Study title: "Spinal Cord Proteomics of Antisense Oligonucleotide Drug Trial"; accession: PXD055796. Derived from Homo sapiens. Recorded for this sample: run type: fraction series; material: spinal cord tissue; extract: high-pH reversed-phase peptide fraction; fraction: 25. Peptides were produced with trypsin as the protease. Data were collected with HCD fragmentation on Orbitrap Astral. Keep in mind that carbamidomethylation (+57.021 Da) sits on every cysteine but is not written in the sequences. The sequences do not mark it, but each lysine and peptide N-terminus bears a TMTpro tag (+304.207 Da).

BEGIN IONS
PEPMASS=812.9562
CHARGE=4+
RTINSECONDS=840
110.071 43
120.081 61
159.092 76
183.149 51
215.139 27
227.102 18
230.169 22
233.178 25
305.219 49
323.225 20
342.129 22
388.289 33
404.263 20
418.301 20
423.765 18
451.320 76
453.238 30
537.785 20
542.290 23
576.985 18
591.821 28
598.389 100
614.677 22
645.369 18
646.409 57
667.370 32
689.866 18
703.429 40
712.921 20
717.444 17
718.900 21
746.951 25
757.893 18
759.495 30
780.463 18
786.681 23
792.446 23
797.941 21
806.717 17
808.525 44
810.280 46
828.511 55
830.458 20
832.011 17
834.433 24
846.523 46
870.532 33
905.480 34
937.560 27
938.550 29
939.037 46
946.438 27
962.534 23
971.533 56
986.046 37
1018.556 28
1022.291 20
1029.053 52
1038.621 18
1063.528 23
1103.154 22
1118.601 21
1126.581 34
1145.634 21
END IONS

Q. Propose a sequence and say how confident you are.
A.
1. LLDLSWTESCKPTATEPLFK [confident, 99%]

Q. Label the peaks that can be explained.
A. 598.389 y2, 159.092 imm. W, 451.320 y1, 120.081 imm. F, 646.409 b3, 971.533 b11^2, 828.511 b5-18, 846.523 b5, 808.525 y4, 870.532 y10^2, 759.495 b4, 937.560 y5, 962.534 b11-18^2, 418.301 b1, 1038.621 y6, 645.369 y9-18^2

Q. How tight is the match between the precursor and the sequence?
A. theoretical_mz=812.9569; error=-0.8 ppm.

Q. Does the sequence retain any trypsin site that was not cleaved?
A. Missed cleavages: none.

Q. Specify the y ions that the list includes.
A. y1, y2, y4, y5, y6 and y10.

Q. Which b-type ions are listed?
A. b1, b3, b4, b5 and b11.